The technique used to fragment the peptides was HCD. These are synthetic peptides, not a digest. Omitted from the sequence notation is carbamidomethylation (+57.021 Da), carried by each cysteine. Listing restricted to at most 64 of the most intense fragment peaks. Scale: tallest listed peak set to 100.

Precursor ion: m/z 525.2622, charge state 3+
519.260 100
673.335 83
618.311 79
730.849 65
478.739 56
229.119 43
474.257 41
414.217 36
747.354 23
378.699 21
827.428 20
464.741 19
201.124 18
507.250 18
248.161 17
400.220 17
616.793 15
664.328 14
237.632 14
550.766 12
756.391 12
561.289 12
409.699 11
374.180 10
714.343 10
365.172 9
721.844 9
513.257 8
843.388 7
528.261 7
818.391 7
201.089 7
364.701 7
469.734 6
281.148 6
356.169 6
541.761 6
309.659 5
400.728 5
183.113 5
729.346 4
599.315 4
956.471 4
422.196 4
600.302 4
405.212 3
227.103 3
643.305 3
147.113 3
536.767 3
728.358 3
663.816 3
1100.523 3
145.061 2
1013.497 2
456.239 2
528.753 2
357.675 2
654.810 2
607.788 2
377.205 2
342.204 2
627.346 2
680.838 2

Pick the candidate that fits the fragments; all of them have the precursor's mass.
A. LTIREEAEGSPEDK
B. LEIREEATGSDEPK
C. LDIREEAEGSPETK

It is C, LDIREEAEGSPETK. Ion types: b and y; matched: 3 for A, 3 for B and 31 for C.

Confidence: 0.99
Peak identities: int(GS) = 145.061; y1 = 147.113; int(EA) = 201.089; a2 = 201.124; int(PE) = 227.103; b2 = 229.119; y4^2+ = 237.632; y2 = 248.161; y5^2+ = 281.148; y6^2+ = 309.659; b3 = 342.204; y7-H2O^2+ = 365.172; y7^2+ = 374.180; y3 = 377.205; b6^2+ = 378.699; b7-H2O^2+ = 405.212; y8^2+ = 409.699; b7^2+ = 414.217; b8-H2O^2+ = 469.734; y4 = 474.257; b8^2+ = 478.739; b9^2+ = 507.250; precursor-H2O^3+ = 519.260; b10-H2O^2+ = 541.761; b10^2+ = 550.766; y5 = 561.289; y6-H2O = 600.302; y11-H2O^2+ = 607.788; y11^2+ = 616.793; y6 = 618.311; b5 = 627.346; b12-H2O^2+ = 654.810; b12^2+ = 663.816; y12-H2O^2+ = 664.328; y12^2+ = 673.335; b13^2+ = 714.343; y13-H2O^2+ = 721.844; y7-H2O = 729.346; y13^2+ = 730.849; y7 = 747.354; b6 = 756.391; y8 = 818.391; b7 = 827.428; b8 = 956.471; b9 = 1013.497; b10 = 1100.523